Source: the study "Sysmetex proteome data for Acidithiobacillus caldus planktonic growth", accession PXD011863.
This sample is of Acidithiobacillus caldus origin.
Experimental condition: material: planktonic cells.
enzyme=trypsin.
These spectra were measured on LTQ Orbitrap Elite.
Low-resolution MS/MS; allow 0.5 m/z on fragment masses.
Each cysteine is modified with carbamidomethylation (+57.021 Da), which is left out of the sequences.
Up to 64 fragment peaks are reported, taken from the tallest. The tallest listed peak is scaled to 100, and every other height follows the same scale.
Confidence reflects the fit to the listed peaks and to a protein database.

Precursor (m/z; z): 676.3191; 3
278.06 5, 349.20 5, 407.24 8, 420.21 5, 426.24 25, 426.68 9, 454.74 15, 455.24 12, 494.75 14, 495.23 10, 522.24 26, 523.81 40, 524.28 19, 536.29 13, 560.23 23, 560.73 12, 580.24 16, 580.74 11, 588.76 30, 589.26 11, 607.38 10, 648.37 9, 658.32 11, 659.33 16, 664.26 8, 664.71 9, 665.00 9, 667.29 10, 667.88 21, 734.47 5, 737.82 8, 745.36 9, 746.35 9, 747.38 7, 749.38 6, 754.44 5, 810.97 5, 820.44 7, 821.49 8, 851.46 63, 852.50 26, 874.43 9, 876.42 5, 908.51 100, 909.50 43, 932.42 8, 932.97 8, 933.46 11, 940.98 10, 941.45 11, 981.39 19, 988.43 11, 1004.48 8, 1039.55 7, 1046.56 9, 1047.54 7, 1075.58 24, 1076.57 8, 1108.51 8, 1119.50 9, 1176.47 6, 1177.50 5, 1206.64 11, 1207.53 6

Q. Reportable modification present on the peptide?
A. Negative.

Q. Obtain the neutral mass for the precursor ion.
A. 2025.935 Da, obtained as 3 × (m/z − 1.00728).

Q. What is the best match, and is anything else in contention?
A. GPKMEAMENMGPFAEFLK
Reliability: high, 99%
Also possible: n/a

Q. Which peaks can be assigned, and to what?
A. y3 at 407.24 | y7 2+ at 426.24 | y8 2+ at 454.74 | b9 2+ at 494.75 | y4 at 536.29 | b10 2+ at 560.23 | b11 2+ at 588.76 | y5 at 607.38 | b7 at 745.36 | b14 2+ at 746.35 | y6 at 754.44 | b15 2+ at 810.97 | y7 at 851.46 | y7 iso1 at 852.50 | b8 at 874.43 | y8 at 908.51 | y8 iso1 at 909.50 | b17 2+ at 940.98 | b9 at 988.43 | y9 at 1039.55 | b10 at 1119.50 | b11 at 1176.47 | b11 iso1 at 1177.50

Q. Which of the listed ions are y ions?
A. y3, y4, y5, y6, y7, y8 and y9.

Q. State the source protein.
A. Uncharacterized protein (BAE27_09435, A0A1E7YLQ5), residues 139 to 156 (other genes whose proteins hold it: 1).